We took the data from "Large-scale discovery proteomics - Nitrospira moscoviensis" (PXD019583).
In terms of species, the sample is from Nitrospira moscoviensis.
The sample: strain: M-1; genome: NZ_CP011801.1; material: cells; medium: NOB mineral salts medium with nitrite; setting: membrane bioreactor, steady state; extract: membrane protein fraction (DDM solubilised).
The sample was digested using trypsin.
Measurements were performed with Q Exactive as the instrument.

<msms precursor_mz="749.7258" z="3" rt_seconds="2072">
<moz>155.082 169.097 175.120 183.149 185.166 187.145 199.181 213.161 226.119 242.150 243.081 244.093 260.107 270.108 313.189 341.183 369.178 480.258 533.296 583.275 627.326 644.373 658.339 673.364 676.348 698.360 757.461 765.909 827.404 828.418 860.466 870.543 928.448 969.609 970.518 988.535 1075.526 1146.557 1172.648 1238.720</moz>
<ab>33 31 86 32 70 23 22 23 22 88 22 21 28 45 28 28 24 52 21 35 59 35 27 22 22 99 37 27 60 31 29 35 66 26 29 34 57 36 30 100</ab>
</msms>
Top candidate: LQAPPHATATIAFTEAFSAFR 0.99
Mods: none; Chemical formula: C104H155N27O29; Monoisotopic mass: 2246.1484 Da; Matched intensity: 47%; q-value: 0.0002; Protein: PIN domain-containing protein (NITMOv2_3283, A0A0K2GFE7); Residues: 34-54; Taxon: Nitrospira moscoviensis; Residues whose order the peaks leave open: L1-Q2, P4-T10, S18-F20
Annotation: 169.097 internal-AP | 175.120 y1 | 242.150 b2 | 313.189 b3 | 480.258 y4 | 627.326 y5 | 698.360 y6 | 827.404 y7 | 928.448 y8 | 970.518 b10-H2O | 988.535 b10 | 1075.526 y9 | 1146.557 y10 | 1172.648 b12